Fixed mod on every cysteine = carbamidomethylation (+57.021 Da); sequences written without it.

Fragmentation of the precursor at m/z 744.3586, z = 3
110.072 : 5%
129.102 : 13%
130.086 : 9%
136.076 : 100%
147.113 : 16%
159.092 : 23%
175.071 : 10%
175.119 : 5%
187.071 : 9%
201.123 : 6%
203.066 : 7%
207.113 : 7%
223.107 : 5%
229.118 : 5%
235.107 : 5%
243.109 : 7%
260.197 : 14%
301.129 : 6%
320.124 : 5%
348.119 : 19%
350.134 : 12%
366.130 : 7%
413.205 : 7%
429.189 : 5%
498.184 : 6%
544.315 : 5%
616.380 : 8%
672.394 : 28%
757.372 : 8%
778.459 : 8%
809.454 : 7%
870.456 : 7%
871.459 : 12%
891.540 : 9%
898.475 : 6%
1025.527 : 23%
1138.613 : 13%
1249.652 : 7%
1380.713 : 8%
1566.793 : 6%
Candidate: DSYADLWNQISEHPSVEIK, firm
Calculated monoisotopic mass: 2230.0542 Da
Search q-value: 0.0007
Neutral mass: 2230.054 Da
Assignments: 147.11 y1; 260.20 y2; 672.39 y6; 809.45 y7; 1025.53 y9; 1138.61 y10; 1380.71 y12; 1566.79 y13; 203.07 b2; 366.13 b3; 129.10 y1-H2O; 130.09 y1-NH3; 1249.65 y11-NH3; 348.12 b3-H2O; 175.07 a2; 187.07 AD internal; 201.12 IS internal; 207.11 YA-CO internal; 229.12 DL internal; 235.11 YA internal; 243.11 NQ internal; 301.13 WN internal; 350.13 YAD internal; 413.21 PSVE internal; 429.19 WNQ internal; 110.07 immonium H; 136.08 immonium Y; 159.09 immonium W

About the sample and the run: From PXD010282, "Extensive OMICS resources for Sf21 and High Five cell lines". The study covers Spodoptera frugiperda and Trichoplusia ni. Sample details: strain: Sf21; material: cells; extract: tryptic peptides, high pH reversed-phase prefractionated; method: MaxQuant Andromeda peak list, HCD FTMS. Proteolytic enzyme: trypsin. Fragments with a clear isotope pattern were recalculated as singly charged ions.